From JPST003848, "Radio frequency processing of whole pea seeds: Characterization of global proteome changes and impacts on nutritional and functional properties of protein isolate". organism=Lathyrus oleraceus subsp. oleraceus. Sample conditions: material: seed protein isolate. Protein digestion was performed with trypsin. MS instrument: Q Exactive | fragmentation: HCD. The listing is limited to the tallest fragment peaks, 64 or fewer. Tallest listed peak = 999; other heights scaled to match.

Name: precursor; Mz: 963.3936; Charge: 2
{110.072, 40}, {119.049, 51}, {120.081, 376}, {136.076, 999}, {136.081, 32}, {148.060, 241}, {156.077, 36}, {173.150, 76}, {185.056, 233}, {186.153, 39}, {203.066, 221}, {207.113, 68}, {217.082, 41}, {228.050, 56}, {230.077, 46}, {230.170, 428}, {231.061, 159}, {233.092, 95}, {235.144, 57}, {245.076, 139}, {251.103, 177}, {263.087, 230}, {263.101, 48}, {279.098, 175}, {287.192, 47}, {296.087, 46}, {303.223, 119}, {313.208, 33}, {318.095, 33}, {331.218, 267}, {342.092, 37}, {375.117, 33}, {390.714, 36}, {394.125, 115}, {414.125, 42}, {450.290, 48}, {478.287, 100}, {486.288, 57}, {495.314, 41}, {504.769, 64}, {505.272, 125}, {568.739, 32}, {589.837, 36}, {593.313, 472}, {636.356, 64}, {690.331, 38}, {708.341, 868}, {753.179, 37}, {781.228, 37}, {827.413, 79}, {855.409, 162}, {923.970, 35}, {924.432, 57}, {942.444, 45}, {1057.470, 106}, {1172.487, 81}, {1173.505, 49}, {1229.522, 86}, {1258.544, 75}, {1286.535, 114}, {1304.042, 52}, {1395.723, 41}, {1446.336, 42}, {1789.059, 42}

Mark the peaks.
immonium F 120.081, immonium Y 136.076, y1+ 148.060, internal-SD-H2O 185.056, internal-SD 203.066, internal-DGG 230.077, whole tag 230.170, internal-DD 231.061, y2-H2O+ 245.076, internal-YD-CO 251.103, y2+ 263.087, internal-FD 263.101, internal-YD 279.098, a1+ 303.223, internal-SDD 318.095, b1+ 331.218, internal-SDDG 375.117, internal-YDD 394.125, a2+ 450.290, b2+ 478.287, b3+ 593.313, b4-H2O+ 690.331, b4+ 708.341, a5+ 827.413, b5+ 855.409, b6-H2O+ 924.432, b6+ 942.444, b7+ 1057.470, b8+ 1172.487, b9+ 1229.522, a10+ 1258.544, b10+ 1286.535

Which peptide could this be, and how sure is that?
(+229.16)-TFDDFSDDGGVYDDE
Posterior probability: 0.99

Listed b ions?
b1, b2, b3, b4, b5, b6, b7, b8, b9 and b10.

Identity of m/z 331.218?
For m/z 331.218, the assignment is b1+: the first residue (T), charge 1+.

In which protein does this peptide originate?
Ethylene-responsive transcription factor 13 (KIW84_013405, A0A9D5BKB0, Pisum sativum), residues 465 to 479.

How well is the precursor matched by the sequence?
Calculation gives m/z 963.3918, hence an error of +1.9 ppm.